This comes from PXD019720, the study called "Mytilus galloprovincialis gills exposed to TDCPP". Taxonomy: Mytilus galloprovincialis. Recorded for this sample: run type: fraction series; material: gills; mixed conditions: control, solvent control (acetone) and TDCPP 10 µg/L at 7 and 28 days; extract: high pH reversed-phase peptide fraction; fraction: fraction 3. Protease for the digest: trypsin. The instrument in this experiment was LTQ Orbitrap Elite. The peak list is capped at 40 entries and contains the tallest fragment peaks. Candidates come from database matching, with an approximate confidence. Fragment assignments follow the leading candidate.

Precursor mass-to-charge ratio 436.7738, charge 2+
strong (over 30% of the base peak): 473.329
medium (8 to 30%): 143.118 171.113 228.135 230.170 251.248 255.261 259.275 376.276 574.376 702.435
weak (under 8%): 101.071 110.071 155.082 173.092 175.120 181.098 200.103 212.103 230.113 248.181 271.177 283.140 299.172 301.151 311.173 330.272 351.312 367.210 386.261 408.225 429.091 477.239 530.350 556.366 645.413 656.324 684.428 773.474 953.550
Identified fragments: {"143.118": "a2", "155.082": "internal AT-H2O", "171.113": "b2", "173.092": "internal AT", "200.103": "internal AGA", "212.103": "internal GAT-H2O", "228.135": "b3", "230.113": "internal GAT", "230.170": "tag ion", "271.177": "a4", "299.172": "b4", "301.151": "internal AGAT", "376.276": "y1", "473.329": "y2", "556.366": "y3-H2O", "574.376": "y3", "645.413": "y4", "684.428": "y5-H2O", "702.435": "y5", "773.474": "y6"}
Likeliest peptide: VAGATPK(tmt) (99%)
Formula: C36[13C]4H70N9[15N]O11
Calculated monoisotopic mass: 871.5330 Da
Mass error: +0.0 ppm
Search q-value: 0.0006
Order not shown by the fragments: none